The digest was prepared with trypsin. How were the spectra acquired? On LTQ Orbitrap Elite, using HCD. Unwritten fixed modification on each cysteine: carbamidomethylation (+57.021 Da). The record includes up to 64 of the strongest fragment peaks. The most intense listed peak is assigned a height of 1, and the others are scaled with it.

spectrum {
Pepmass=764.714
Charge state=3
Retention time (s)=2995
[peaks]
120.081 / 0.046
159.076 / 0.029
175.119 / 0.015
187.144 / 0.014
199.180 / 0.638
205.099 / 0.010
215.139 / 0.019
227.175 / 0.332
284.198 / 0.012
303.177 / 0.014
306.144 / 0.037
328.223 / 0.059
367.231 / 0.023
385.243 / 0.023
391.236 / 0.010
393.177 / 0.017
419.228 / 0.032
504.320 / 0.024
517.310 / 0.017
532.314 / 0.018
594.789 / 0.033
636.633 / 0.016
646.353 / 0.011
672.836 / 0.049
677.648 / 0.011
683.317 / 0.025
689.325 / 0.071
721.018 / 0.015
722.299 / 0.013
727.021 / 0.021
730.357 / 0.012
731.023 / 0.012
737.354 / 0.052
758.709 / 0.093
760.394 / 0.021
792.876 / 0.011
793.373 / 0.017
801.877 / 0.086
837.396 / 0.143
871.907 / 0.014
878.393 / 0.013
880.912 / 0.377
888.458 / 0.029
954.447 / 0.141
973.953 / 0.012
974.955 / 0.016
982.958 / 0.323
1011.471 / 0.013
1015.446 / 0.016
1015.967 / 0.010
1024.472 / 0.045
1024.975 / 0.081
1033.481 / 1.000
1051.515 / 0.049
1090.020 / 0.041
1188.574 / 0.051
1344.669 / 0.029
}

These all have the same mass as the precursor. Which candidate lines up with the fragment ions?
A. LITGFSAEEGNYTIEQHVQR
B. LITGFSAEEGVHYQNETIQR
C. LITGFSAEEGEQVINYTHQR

B - LITGFSAEEGVHYQNETIQR. The counts of b and y ions that match are 16 for A, 23 for B and 16 for C.

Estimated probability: 99%
Annotated peaks: 120.081 is imm(F), 159.076 is int. TG, 175.119 is y1, 187.144 is int. IT-CO, 199.180 is a2, 205.099 is int. GF, 215.139 is int. IT, 227.175 is b2, 303.177 is y2, 306.144 is int. TGF, 328.223 is b3, 367.231 is b4-H2O, 385.243 is b4, 393.177 is int. TGFS, 419.228 is int. ITGF, 504.320 is a5, 517.310 is y4, 532.314 is b5, 594.789 is y9^2+, 646.353 is y5, 672.836 is y11^2+, 689.325 is y18^3+, 727.021 is y19^3+, 737.354 is y12^2+, 758.709 is precursor-H2O^3+, 760.394 is y6, 792.876 is y13-H2O^2+, 793.373 is y13-H2O^2+ isotope, 801.877 is y13^2+, 837.396 is y14^2+, 871.907 is y15-H2O^2+, 880.912 is y15^2+, 888.458 is y7, 954.447 is y16^2+, 973.953 is y17-H2O^2+, 982.958 is y17^2+, 1024.472 is y18-H2O^2+, 1024.975 is y18-NH3^2+, 1033.481 is y18^2+, 1051.515 is y8, 1090.020 is y19^2+, 1188.574 is y9, 1344.669 is y11